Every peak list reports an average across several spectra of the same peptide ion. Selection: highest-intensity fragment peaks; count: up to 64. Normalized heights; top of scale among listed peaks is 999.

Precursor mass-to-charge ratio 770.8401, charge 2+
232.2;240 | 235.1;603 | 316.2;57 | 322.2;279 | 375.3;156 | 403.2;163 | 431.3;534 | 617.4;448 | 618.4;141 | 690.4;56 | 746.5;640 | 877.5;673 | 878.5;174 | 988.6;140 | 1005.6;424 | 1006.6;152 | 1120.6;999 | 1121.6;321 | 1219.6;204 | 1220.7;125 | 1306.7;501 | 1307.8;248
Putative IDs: {"SM[+15.9949]SVDQMESVAQGR": "firm, 99%"}
Modifications: oxidation on M2
Monoisotopic mass: 1539.6657 Da
Order not shown by the fragments: S1-M2, S9-V10, A11-Q12, G13-R14
Annotation: 232.2 is y(2); 235.1 is b(2); 322.2 is b(3); 403.2 is b(4)-18; 431.3 is y(4); 617.4 is y(6); 618.4 is y(6) 13C; 746.5 is y(7); 877.5 is y(8); 878.5 is y(8) 13C; 988.6 is y(9)-17; 1005.6 is y(9); 1006.6 is y(9) 13C; 1120.6 is y(10); 1121.6 is y(10) 13C; 1219.6 is y(11); 1220.7 is y(11) 13C; 1306.7 is y(12); 1307.8 is y(12) 13C

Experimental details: In terms of species, the sample is from Zea mays. Spectra were acquired by HCD fragmentation. Fragments were measured at unit resolution, so match them within 0.5 m/z.